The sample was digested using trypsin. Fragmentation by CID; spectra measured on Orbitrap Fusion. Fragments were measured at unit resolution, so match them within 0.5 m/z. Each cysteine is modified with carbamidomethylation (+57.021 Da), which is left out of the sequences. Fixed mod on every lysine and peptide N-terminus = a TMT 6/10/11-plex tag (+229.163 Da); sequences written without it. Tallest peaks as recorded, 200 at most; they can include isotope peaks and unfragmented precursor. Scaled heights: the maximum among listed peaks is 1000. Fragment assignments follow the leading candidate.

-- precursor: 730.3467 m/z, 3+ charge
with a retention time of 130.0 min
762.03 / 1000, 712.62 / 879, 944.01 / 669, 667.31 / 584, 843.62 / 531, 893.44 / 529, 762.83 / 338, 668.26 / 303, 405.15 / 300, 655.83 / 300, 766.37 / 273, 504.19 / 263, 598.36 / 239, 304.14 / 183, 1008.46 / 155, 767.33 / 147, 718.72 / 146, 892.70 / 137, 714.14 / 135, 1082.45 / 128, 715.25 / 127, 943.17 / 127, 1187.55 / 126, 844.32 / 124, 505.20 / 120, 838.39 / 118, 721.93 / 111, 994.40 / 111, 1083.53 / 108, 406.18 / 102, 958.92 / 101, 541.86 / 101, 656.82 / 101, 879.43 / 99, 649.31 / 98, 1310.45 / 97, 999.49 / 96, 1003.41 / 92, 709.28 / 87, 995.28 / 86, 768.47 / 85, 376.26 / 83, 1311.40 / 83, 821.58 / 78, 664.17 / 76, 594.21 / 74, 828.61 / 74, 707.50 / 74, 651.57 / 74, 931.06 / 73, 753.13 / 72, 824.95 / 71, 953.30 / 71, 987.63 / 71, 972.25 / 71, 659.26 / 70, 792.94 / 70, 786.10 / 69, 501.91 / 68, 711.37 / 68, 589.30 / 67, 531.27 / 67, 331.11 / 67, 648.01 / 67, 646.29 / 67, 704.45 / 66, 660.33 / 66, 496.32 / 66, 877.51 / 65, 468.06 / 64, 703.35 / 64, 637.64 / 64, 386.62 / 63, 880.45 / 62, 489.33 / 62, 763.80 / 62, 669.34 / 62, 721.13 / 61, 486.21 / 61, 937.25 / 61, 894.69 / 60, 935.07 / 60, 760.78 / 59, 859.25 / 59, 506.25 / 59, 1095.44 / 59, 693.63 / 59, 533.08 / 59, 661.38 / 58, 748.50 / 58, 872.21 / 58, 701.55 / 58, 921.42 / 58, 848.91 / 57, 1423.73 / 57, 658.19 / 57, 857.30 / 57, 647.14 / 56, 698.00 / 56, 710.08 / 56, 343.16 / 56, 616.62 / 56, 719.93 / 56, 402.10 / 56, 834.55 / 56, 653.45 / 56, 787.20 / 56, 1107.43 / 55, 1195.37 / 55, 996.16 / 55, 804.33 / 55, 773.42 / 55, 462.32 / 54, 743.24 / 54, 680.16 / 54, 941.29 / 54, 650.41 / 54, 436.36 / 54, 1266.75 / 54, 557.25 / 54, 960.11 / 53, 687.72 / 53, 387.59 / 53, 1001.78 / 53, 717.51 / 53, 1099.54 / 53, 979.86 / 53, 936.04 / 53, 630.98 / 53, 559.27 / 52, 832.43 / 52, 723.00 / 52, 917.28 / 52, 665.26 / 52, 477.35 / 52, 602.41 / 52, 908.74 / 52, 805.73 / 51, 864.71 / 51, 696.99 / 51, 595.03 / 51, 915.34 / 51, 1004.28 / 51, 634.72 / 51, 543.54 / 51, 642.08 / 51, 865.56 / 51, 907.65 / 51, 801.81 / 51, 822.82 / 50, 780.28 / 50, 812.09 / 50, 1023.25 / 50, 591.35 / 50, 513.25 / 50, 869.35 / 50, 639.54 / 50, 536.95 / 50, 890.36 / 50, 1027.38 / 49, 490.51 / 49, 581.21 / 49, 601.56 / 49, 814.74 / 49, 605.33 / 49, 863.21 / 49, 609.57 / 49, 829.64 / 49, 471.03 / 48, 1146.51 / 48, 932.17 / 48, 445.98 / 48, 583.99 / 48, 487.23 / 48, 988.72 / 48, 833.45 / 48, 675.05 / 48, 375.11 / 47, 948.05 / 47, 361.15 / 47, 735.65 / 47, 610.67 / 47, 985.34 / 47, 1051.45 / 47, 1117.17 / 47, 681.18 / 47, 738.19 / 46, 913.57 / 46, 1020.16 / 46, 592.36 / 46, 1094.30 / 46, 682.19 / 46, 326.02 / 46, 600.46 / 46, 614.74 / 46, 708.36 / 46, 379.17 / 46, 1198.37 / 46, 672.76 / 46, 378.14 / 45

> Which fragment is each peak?
y2 = 304.14, y3 = 405.15, y4 = 504.19, y5 = 667.31, y6 = 766.37, y7 = 879.43, y8 = 994.40, b2 = 462.32, b3 = 591.35, b7 = 1082.45, b7(2+) = 541.86, b8(2+) = 598.36, b9 = 1310.45, b9(2+) = 655.83, b10(2+) = 712.62, b11(2+) = 762.03, b12(2+) = 843.62, b13(2+) = 892.70, b15(2+) = 1008.46, y5-18 = 649.31, y3 13C = 406.18, y4 13C = 505.20, y5-18 13C = 650.41, y5 13C = 668.26, y6 13C = 767.33, y7 13C = 880.45, y8 13C = 995.28, b7 13C = 1083.53, b9 13C = 1311.40

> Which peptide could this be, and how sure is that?
TMEDSCELDLVYVTER
Probability correct: 0.99

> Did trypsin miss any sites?
It has none.

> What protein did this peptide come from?
Tensin-1 (TNS1, Q9HBL0), residues 131 to 146.

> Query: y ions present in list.
y2, y3, y4, y5, y6, y7 and y8.